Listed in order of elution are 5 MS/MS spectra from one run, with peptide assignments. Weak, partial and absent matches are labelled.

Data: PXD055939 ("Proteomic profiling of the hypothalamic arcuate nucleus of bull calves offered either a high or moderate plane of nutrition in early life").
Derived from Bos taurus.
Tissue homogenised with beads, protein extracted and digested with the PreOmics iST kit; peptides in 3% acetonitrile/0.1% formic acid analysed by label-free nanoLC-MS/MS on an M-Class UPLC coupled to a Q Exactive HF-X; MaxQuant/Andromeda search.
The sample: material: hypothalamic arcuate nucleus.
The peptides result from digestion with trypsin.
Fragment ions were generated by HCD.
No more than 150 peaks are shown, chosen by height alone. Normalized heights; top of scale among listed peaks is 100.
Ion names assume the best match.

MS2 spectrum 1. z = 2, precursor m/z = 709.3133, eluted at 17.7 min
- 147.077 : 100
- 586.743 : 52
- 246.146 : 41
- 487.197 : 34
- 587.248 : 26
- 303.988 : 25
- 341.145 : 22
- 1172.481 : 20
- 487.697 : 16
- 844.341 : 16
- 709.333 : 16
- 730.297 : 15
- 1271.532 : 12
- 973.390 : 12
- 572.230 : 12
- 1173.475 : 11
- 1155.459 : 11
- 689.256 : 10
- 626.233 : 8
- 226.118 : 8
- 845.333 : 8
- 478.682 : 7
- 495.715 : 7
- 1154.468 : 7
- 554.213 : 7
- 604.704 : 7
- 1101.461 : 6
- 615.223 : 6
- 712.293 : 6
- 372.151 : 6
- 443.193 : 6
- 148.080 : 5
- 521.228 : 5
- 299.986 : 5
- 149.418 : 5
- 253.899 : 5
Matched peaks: no assignments
Best candidate: unidentified
Precursor neutral mass: 1416.612 Da

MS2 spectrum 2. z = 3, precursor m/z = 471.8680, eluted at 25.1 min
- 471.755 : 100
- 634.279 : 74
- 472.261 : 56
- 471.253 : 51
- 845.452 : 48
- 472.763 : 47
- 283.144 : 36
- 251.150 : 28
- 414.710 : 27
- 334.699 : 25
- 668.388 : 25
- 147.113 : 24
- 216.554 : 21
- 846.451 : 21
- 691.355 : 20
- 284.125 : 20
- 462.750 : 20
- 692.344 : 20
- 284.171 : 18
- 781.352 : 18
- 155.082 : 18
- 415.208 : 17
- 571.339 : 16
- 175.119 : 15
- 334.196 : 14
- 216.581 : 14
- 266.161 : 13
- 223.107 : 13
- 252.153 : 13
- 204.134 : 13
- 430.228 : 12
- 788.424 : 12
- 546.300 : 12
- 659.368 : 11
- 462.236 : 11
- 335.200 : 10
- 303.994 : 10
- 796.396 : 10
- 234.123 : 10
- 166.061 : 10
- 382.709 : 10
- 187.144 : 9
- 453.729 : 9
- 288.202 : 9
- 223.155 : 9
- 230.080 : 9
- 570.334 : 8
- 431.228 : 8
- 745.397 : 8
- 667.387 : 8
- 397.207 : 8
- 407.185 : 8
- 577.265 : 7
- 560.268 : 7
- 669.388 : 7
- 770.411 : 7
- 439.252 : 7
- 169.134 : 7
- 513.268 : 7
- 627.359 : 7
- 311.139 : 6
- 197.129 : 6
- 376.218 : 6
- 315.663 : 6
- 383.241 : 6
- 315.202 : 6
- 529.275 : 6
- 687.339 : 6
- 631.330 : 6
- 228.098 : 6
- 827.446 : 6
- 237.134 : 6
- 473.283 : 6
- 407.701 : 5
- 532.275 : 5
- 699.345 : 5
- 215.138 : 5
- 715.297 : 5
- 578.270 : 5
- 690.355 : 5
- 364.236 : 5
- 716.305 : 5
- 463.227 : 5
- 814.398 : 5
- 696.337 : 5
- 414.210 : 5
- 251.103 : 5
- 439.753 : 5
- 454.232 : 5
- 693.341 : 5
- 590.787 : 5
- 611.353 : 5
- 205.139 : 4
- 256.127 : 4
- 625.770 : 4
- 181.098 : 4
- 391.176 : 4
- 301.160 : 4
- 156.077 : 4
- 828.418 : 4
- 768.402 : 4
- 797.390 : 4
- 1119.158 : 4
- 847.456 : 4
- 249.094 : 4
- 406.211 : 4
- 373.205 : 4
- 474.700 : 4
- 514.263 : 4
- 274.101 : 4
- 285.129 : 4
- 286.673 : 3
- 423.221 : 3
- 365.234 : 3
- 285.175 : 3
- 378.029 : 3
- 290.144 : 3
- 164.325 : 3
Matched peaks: no assignments
Best candidate: unassigned
Precursor neutral mass: 1412.582 Da

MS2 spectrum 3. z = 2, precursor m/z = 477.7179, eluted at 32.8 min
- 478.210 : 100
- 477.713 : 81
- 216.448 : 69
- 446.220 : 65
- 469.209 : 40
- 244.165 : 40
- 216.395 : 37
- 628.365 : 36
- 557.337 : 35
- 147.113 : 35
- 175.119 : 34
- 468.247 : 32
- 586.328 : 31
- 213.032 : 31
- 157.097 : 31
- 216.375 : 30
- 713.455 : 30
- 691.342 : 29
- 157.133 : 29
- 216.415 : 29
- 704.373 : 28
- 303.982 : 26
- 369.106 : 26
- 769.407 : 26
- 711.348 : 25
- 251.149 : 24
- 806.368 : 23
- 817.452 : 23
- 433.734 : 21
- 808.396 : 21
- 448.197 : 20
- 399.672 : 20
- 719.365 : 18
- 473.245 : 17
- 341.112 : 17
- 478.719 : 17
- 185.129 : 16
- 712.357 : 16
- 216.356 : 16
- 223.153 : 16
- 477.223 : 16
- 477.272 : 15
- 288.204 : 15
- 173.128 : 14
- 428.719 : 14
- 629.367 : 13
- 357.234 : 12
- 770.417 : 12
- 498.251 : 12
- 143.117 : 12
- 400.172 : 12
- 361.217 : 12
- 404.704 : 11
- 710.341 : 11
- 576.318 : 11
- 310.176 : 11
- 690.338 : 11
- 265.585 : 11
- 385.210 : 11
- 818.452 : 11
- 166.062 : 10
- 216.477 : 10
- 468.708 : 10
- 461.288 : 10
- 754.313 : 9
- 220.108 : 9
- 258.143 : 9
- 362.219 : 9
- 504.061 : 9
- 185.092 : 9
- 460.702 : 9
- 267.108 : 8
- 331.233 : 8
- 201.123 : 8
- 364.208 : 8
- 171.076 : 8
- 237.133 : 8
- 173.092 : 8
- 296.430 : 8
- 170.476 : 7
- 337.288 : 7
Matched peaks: no assignments
Best candidate: not identified
Precursor neutral mass: 953.421 Da

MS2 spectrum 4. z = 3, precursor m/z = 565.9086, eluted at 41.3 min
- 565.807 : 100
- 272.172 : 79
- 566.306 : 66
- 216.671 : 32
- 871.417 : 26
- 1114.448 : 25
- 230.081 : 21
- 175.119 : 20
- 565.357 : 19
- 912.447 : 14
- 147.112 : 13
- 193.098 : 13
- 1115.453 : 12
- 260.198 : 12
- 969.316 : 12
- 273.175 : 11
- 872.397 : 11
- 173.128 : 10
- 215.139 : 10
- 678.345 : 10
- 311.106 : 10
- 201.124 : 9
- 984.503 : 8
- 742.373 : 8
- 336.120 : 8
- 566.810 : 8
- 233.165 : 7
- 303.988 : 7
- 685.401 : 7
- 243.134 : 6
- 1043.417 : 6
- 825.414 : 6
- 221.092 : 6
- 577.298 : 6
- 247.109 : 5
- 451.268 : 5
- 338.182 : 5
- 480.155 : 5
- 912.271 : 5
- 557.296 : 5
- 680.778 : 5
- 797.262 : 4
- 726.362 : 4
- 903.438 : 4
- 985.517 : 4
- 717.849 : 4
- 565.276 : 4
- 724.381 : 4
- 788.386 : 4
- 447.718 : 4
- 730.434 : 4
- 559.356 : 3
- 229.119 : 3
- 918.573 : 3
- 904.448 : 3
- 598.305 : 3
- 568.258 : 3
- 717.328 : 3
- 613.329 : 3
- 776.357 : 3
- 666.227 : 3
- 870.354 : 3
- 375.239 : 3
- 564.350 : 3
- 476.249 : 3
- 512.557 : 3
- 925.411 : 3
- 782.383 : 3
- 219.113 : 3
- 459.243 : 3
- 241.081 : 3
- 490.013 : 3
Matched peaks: no assignments
Best candidate: none found
Precursor neutral mass: 1694.704 Da
Several fragments fit a peptide of similar m/z: REDLVEEIK/2 at m/z 565.81, with 147.11 [y1]; 260.20 [y2]; 613.33 [b5]; 730.43 [y6]; 742.37 [b6]; 871.42 [b7]; 984.50 [b8]

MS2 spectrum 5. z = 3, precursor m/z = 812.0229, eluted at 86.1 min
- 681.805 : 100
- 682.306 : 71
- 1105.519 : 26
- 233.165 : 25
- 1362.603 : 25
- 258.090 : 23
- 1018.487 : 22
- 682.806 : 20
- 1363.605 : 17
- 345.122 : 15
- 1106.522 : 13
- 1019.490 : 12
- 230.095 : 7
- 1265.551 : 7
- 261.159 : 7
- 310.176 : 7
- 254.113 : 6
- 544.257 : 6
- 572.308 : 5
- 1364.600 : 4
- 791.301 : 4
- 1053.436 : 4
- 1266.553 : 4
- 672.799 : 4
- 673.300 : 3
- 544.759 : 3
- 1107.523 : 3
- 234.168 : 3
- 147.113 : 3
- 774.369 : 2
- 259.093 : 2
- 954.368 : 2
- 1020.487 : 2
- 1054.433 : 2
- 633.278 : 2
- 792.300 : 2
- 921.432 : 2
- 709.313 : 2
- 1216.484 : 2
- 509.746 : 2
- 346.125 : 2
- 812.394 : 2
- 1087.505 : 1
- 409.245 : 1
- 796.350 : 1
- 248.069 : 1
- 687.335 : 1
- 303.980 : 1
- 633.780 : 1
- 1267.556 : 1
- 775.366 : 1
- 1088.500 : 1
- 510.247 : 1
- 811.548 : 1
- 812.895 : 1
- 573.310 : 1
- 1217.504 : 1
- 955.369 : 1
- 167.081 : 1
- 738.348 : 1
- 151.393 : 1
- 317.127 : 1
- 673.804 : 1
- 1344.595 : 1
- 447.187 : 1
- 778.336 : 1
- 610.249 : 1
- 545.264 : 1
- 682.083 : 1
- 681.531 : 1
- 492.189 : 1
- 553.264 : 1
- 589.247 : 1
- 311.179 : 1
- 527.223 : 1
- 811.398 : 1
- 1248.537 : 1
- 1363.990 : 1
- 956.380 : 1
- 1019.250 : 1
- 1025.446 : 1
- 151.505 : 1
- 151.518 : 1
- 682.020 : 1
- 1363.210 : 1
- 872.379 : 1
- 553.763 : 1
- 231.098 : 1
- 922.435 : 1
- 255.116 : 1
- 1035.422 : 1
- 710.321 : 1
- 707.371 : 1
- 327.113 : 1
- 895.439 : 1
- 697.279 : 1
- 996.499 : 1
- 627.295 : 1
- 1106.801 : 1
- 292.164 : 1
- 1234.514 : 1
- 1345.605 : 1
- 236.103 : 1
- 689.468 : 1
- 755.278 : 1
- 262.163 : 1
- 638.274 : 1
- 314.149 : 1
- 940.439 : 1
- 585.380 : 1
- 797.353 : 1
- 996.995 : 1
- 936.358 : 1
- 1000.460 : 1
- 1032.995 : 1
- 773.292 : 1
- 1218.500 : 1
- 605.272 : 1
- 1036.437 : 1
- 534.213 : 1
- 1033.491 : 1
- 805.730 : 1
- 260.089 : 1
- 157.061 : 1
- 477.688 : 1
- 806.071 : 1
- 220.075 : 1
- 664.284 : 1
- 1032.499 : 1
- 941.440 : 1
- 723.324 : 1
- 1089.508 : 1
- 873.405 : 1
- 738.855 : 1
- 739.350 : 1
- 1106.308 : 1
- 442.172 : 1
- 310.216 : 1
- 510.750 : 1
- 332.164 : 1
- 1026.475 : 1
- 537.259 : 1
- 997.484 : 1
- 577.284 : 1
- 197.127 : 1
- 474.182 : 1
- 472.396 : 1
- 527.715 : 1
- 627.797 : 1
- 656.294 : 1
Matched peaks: no assignments
Best candidate: not identified
Precursor neutral mass: 2433.047 Da
Several fragments fit a peptide of similar m/z: FIPC(+57.02)SPFSDYVYK/2 at m/z 811.88, with 147.11 [y1]; 261.16 [b2]; 310.18 [y2]; 409.25 [y3]; 572.31 [y4]; 605.27 [b5]; 687.34 [y5]; 774.37 [y6]; 921.43 [y7]; 1018.49 [y8]; 1105.52 [y9]; 1265.55 [y10]; 1362.60 [y11]